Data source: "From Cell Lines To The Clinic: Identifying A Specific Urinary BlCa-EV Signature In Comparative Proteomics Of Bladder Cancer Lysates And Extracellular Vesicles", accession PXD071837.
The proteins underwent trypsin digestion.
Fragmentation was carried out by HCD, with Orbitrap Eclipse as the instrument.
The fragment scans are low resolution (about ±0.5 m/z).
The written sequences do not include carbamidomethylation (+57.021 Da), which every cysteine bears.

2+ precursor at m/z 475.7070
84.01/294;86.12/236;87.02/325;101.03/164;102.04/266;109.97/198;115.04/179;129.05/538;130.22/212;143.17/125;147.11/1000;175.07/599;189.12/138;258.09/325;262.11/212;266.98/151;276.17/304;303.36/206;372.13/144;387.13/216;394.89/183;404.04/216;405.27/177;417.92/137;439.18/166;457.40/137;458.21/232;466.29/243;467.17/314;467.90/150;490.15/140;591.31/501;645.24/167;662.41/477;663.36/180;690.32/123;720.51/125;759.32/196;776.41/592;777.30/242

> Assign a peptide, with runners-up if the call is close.
SSNADAEEK
P(correct): 99%

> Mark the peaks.
276.17 = y2 +EK, 405.27 = y3 +E, 591.31 = y5 +DA, 662.41 = y6 +A, 776.41 = y7 +N, 175.07 = b2 +SS, 129.05 = y1-H2O, 759.32 = y7-NH3, 147.11 = y1 or a2, 458.21 = b5-NH3 or y4-H2O, 467.17 = prec-H2O++, 663.36 = y6 M+1, 777.30 = y7 M+1

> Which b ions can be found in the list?
b2.

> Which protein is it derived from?
Polyglutamine-binding protein 1 (PQBP1, O60828), residues 94 to 102.

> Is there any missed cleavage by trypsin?
Zero missed sites.

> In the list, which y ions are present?
y2, y3, y5, y6 and y7.